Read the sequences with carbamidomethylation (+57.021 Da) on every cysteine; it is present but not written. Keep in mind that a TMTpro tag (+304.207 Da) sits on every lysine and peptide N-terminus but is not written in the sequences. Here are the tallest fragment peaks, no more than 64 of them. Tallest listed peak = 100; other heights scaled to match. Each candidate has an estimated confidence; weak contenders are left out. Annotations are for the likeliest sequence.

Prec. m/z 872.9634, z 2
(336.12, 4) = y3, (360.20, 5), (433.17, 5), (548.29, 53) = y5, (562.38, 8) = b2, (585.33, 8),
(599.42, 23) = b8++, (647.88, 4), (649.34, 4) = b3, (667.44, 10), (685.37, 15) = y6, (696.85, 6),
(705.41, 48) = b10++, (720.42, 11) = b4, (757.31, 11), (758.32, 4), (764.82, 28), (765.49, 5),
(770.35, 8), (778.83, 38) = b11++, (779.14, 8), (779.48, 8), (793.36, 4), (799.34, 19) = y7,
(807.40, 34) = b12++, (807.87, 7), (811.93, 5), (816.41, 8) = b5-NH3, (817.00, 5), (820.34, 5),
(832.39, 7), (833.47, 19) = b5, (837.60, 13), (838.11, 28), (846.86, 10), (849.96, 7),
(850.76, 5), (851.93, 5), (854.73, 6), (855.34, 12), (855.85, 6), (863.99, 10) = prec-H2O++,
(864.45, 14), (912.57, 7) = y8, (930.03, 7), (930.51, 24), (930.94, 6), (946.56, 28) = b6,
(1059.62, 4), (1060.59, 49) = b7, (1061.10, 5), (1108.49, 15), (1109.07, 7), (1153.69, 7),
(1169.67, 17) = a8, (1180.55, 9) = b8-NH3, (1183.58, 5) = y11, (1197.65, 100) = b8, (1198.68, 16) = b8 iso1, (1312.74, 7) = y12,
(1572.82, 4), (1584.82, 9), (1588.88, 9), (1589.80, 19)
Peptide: QESALLNHPDFGL (prob. 0.99)
Formula: C72[13C]7H122N18[15N]2O24
Bond coverage: 11 of 12
Source protein: cAMP-binding proteins-catabolite gene activator and regulatory subunit of cAMP-dependent protein kinase (KY5_2744, A0A291Q809)
Location: 280-292
Protein's organism: Streptomyces formicae
Observed mass: 1743.912 Da
Peptide ends: one end was not made by the enzyme

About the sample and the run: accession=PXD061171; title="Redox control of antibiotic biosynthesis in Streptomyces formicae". The sample under study is from Streptomyces formicae. Conditions of this sample: material: whole-cell biomass; medium: SFM agar; time: 5 days growth. Digested with trypsin. Instrument: Orbitrap Eclipse; fragmentation: CID. Low-resolution MS/MS; allow 0.5 m/z on fragment masses.